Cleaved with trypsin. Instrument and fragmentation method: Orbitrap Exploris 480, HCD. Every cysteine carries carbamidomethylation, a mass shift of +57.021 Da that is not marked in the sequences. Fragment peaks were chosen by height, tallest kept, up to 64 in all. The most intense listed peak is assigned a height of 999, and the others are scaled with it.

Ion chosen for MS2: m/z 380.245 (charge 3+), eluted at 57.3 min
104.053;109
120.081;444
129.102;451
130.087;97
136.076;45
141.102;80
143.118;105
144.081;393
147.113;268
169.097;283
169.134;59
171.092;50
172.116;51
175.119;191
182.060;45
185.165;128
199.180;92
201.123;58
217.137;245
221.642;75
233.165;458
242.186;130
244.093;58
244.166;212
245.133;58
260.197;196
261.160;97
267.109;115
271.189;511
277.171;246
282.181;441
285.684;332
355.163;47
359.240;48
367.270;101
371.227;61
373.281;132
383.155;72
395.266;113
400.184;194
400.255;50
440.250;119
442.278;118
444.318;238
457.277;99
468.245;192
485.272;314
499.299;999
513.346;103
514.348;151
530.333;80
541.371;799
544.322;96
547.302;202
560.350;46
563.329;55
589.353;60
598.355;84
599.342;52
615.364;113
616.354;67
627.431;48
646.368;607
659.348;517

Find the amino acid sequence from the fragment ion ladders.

Taking the precursor at m/z 380.245 with its charge of 3+, we get a neutral mass of 1137.713 Da.

For the y series, read from the C-terminus and start from water plus a proton (19.018):
y1 147.113: +128.095 = K
y2 260.197: +113.084 = L/I
y3 373.281: +113.084 = L/I
y4 444.318: +71.037 = A
y5 541.371: +97.053 = P
The gap from the last y ion to the whole peptide (MH+) is 597.35, which corresponds to residues not identified by this step

Beginning at a proton (1.007), read the b ions from the N-terminus:
b2 242.186: +241.179 = a gap consistent with K + L/I
b3 371.227: +129.041 = E
b4 485.272: +114.045 = N
b5 598.355: +113.083 = L/I

Result: [241.179 Da]ENLPALLK, incomplete where a mass is shown. L stands for leucine or isoleucine, which have the same mass.

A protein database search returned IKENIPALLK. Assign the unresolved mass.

241.179 = IK (calculated 241.179)
The whole peptide comes to 1137.712 Da, against 1137.713 measured.

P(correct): 95%
Assigned peaks:
147.113  y1
260.197  y2
373.281  y3
444.318  y4
541.371  y5
271.189  y5^2
242.186  b2
371.227  b3
485.272  b4
598.355  b5
129.102  y1-H2O
130.087  y1-NH3
468.245  b4-NH3
457.277  a4
282.181  IPA internal
395.266  IPAL internal